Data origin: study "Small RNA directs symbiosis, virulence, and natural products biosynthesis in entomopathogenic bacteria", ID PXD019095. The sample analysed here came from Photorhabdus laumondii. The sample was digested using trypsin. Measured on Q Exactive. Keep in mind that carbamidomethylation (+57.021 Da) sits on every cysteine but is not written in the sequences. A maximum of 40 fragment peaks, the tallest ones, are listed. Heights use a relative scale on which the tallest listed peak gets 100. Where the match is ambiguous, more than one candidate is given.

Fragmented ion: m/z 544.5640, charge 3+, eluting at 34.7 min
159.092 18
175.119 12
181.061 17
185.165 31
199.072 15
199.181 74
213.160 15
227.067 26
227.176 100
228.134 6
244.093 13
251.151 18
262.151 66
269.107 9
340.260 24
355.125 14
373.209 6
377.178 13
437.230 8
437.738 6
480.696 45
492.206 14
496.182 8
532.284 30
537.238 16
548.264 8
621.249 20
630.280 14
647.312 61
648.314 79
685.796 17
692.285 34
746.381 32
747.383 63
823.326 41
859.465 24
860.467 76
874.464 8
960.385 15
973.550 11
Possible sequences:
  EDQWLHMAEDDSR - 0.99
Modified residues: none
Error: +1.2 ppm
Matched intensity: 32%
Backbone bonds with an ion: 10 of 12
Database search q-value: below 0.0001
Protein: Polyketide synthase (GPY51_15770, A0A6L9JRD0)
Protein positions: 556-568
Organism: Photorhabdus laumondii
Order not shown by the fragments: E1-Q3
Fragment assignments: [(159.092, "Imm-W"), (175.119, "y1+"), (227.067, "b2-H2O+"), (262.151, "y2+"), (355.125, "b3-H2O+"), (377.178, "y3+"), (437.230, "int WLH"), (480.696, "y8++"), (492.206, "y4+"), (537.238, "y9++"), (621.249, "y5+"), (630.280, "y10++"), (692.285, "y6+"), (823.326, "y7+"), (960.385, "y8+")]
Probably mixed in: ILLVDGGGSVR [z=2] - b2+ 227.176, b3+ 340.260, y6+ 532.284, y7+ 647.312, y8+ 746.381, y9+ 859.465